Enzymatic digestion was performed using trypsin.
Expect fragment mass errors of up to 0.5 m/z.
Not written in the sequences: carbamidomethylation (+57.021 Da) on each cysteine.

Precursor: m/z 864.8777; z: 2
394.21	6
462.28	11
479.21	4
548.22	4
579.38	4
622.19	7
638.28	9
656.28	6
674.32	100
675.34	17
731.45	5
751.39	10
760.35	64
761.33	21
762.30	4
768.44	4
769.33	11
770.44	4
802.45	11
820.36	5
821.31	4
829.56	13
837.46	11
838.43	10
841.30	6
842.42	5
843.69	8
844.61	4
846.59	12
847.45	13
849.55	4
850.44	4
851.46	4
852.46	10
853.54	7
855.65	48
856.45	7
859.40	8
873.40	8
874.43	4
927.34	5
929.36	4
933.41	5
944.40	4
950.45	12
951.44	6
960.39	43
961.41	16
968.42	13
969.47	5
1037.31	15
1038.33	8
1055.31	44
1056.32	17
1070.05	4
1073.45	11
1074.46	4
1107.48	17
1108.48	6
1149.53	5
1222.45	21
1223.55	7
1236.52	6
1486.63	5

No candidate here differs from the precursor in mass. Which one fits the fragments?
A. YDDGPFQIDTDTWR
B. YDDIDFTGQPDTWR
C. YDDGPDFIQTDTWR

B - YDDIDFTGQPDTWR. b and y ions that find a matching peak: 3 for A, 12 for B and 3 for C.

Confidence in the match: 0.99
Peak annotations:
ion	m/z
y3	462.28
y5	674.32
y6	802.45
y7	859.40
y8	960.39
y9	1107.48
y10	1222.45
b3	394.21
b5	622.19
b6	769.33
b8	927.34
b9	1055.31
y5-H2O	656.28
y7-H2O	841.30
b6-H2O	751.39
b7-H2O	852.46
b9-H2O	1037.31
a4	479.21
p-H2O 2+	855.65
y5 isotope	675.34
b6 isotope	770.44
b7-H2O isotope	853.54
y8 isotope	961.41
b9-H2O isotope	1038.33
b9 isotope	1056.32
y9 isotope	1108.48
y10 isotope	1223.55